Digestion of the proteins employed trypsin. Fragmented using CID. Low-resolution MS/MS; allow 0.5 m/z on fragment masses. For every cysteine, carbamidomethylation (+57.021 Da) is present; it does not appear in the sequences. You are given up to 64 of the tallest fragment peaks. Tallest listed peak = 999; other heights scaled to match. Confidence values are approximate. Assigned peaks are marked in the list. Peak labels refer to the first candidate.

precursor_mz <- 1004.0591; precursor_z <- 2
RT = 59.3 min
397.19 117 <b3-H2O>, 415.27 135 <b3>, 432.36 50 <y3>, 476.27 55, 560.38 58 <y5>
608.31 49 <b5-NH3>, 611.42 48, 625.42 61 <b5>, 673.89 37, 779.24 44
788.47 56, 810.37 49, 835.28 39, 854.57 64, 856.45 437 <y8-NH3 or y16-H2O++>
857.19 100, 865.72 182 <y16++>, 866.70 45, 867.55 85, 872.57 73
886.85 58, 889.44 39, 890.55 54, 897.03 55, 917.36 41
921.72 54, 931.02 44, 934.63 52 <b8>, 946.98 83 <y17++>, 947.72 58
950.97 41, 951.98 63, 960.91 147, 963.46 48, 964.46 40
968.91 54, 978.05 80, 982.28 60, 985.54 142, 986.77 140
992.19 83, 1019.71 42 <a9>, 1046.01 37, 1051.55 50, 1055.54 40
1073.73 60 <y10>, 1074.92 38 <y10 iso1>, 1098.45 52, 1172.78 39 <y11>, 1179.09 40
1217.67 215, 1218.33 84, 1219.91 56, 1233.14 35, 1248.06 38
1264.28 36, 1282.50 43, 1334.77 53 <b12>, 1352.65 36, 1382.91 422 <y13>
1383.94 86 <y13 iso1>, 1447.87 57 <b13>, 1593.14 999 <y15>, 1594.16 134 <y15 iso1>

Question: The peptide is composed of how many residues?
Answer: Residues: 18.

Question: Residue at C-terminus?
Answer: Lysine (K).

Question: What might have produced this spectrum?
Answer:
* NYHPLPIVISEALGAWVK [firm, 99%]